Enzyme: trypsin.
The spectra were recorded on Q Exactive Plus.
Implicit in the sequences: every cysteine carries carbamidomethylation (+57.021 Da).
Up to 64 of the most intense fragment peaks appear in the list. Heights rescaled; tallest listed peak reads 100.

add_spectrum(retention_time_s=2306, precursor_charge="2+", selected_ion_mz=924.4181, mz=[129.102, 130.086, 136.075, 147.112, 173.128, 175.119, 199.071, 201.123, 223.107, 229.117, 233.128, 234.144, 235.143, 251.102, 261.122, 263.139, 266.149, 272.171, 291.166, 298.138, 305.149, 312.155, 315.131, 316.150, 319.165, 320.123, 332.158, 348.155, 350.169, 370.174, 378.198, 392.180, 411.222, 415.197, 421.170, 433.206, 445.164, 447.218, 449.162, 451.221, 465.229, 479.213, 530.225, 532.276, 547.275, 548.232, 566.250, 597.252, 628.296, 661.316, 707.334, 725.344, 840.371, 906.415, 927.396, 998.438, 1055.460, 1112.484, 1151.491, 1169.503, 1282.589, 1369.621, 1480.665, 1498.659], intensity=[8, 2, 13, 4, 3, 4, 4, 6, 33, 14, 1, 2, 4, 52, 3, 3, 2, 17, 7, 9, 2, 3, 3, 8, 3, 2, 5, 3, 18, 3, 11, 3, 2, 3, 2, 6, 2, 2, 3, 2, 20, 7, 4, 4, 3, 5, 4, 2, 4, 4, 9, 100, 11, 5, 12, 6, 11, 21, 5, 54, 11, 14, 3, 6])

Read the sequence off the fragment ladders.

Precursor at m/z 924.4181 and 2+, hence neutral mass 1846.822 Da.

The y series is read from the C-terminus and starts from water plus a proton (19.018):
y1 147.112: +128.094 = K
y2 234.144: +87.032 = S
y3 291.166: +57.022 = G
y4 378.198: +87.032 = S
y5 465.229: +87.031 = S
y6 628.296: +163.067 = Y
y7 725.344: +97.048 = P
y8 840.371: +115.027 = D
y9 927.396: +87.025 = S
y10 998.438: +71.042 = A
y11 1055.460: +57.022 = G
y12 1112.484: +57.024 = G
y13 1169.503: +57.019 = G
y14 1282.589: +113.086 = L/I
y15 1369.621: +87.032 = S
y16 1498.659: +129.038 = E
Taking the last y ion from MH+ leaves 349.17 = an unresolved gap

The b ladder begins at 1.007 (a proton) and is read from the N-terminus:
b2 251.102: +250.095 = possibly S + Y (order not shown)
b3 350.169: +99.067 = V
b4 479.213: +129.044 = E
b5 566.250: +87.037 = S

Result: (250.095 Da)VESLGGGASDPYSSGSK, incomplete where a mass is shown. I and L are not distinguished.

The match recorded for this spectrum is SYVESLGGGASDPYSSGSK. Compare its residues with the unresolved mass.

The gap of 250.095 is SY, calculated 250.095.
The whole peptide comes to 1846.822 Da, against 1846.822 measured.

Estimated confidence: 99%
Peak labels: y7 = 725.344, y13 = 1169.503, b2 = 251.102, a2 = 223.107, y12 = 1112.484, y5 = 465.229, b3 = 350.169, y15 = 1369.621, int(VE) = 229.117, immonium Y = 136.075, y9 = 927.396, y14 = 1282.589, y11 = 1055.460, y8 = 840.371, y4 = 378.198, int(VES-H2O) = 298.138, y7-H2O = 707.334, int(VES) = 316.150, y1-H2O = 129.102, y3 = 291.166, b4 = 479.213, y16 = 1498.659, y10 = 998.438, int(SL) = 201.123, y13-H2O = 1151.491, b3-H2O = 332.158, b5-H2O = 548.232, int(YV-CO) = 235.143, y1 = 147.112, b5 = 566.250, b6-H2O = 661.316, y6 = 628.296, int(YVE) = 392.180, int(YV) = 263.139, int(SL-CO) = 173.128, int(PYS) = 348.155, int(PY) = 261.122, y1-NH3 = 130.086, y2 = 234.144, y5-H2O = 447.218, a4 = 451.221, int(PY-CO) = 233.128